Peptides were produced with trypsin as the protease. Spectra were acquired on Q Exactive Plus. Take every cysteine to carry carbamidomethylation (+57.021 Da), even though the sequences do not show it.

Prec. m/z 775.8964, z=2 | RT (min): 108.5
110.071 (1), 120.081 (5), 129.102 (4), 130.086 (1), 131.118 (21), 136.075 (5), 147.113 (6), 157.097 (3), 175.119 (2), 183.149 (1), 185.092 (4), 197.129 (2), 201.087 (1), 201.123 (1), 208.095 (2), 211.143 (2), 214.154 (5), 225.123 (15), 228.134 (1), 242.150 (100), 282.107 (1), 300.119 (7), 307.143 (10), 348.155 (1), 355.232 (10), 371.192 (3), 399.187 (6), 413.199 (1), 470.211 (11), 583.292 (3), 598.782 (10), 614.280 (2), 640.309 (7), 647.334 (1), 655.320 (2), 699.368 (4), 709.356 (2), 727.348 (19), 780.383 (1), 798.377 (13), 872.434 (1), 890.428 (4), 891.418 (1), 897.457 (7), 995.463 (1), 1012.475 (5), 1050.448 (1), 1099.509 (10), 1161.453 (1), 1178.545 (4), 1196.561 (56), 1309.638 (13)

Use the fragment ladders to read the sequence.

At charge 2+, a precursor m/z of 775.8964 gives a neutral mass of 1549.778 Da.

y series read C-terminus first; origin at water plus a proton (19.018):
y1 147.113: +128.095 = K
y2 307.143: +160.030 = C(+57.02)
y3 470.211: +163.068 = Y
y4 583.292: +113.081 = L/I
y5 640.309: +57.017 = G
y6 727.348: +87.039 = S
y7 798.377: +71.029 = A
y8 897.457: +99.080 = V
y9 1012.475: +115.018 = D
y10 1099.509: +87.034 = S
y11 1196.561: +97.052 = P
y12 1309.638: +113.077 = L/I
Remainder from the last y ion to MH+: 241.15 = perhaps L/I + Q (order unknown)

b ladder, read from the N-terminal end, beginning with a proton (1.007):
b2 242.150: +241.143 = perhaps L/I + Q (order unknown)
b3 355.232: +113.082 = L/I

Together the steps give <gap 241.143>LPSDVASGLYCK, with each open stretch written as its mass. Mass does not tell L from I, so L stands for either.

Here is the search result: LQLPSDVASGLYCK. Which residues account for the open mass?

241.143: LQ, 241.143 by calculation
Peptide mass: 1549.781 Da (calculated).

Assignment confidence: 0.99
Explained peaks:
mz,ion
242.15,b2
1196.56,y11
727.35,y6
225.12,b2-NH3
798.38,y7
1309.64,y12
470.21,y3
355.23,b3
1099.51,y10
598.78,y11++
307.14,y2
897.46,y8
640.31,y5
300.12,internal PSD
147.11,y1
399.19,internal PSDV
214.15,a2
136.08,Imm-Y
1012.48,y9
1178.55,y11-H2O
185.09,internal PS
129.10,y1-H2O
583.29,y4
157.10,internal PS-CO
211.14,internal LP
655.32,y12++
183.15,internal LP-CO
130.09,y1-NH3
282.11,internal PSD-H2O
413.20,internal LPSD
780.38,y7-H2O
995.46,y9-NH3